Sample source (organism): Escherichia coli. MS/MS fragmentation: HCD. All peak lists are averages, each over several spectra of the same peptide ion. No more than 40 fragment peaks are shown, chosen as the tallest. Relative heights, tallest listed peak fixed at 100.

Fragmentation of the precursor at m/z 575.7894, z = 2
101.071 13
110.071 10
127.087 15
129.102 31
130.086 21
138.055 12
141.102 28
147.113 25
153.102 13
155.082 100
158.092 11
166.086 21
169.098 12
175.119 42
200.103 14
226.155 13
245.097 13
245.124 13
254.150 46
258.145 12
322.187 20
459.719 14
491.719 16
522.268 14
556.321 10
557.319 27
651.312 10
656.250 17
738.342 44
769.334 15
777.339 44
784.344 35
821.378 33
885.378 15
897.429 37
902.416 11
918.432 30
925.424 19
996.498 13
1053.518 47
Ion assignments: 147.113 = y1; 784.344 = y7; 897.429 = y8; 996.498 = y9; 1053.518 = y10; 155.082 = b2; 254.150 = b3; 777.339 = b8; 129.102 = y1-H2O; 130.086 = y1-NH3; 258.145 = y2-NH3; 127.087 = a2; 226.155 = a3; 101.071 = Q immonium
Rank 1: PGVITGDDVQK plus a sodium ion in place of a proton (+21.982 Da), site not determined, 0.99
From protein: Fructose-bisphosphate aldolase class 2 (fbaA, P0AB71) | Residues: 10-20